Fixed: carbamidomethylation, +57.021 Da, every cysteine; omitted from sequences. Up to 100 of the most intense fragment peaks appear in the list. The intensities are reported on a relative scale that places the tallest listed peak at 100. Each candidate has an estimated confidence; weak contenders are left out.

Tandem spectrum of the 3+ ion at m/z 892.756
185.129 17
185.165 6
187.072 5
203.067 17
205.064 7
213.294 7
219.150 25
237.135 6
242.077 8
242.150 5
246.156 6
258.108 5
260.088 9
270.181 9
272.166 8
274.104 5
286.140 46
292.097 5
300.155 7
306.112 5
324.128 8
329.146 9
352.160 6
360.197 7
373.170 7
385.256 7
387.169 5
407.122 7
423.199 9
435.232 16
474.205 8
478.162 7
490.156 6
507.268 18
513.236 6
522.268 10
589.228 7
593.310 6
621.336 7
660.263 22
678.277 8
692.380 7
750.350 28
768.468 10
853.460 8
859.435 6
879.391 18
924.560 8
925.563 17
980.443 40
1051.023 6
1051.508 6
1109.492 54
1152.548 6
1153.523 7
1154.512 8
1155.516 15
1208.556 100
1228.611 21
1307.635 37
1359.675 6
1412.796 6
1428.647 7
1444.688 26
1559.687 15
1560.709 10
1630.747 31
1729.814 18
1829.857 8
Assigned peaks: 187.07 is int(AD); 203.07 is int(DS); 205.06 is int(GM[Oxidation]); 237.14 is int(HV); 242.08 is int(DSG-H2O); 246.16 is y2; 260.09 is int(DSG); 270.18 is int(VAV); 274.10 is int(ADS); 286.14 is b3; 292.10 is int(SGM[Oxidation]); 306.11 is int(GM[Oxidation]T); 324.13 is int(ADH); 352.16 is int(DHV); 360.20 is y3; 373.17 is b4; 407.12 is int(DSGM[Oxidation]); 423.20 is int(VADH); 507.27 is y4; 660.26 is b7-H2O; 678.28 is b7; 750.35 is y6; 879.39 is y7; 980.44 is y8; 1109.49 is y9; 1152.55 is y21++; 1208.56 is y10; 1307.64 is y11; 1444.69 is y12; 1630.75 is y14; 1729.81 is y15
Candidate sequences:
  VADSGM[Oxidation]TVAVVADHVVETENEFNAR | very strong, 99%
Mods: oxidation on M6
Elemental formula: C112H178N32O42S
Bond coverage: 15 of 24
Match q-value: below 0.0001
Order not fixed by the main ion series: V1-D3, G5-T7, V8-V10, A12-D13, N20-E21, A24-R25

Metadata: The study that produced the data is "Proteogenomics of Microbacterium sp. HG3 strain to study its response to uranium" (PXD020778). The sample material stems from Microbacterium sp. Sample conditions: strain: HG3. Digested with trypsin. Instrument of acquisition: Q Exactive HF.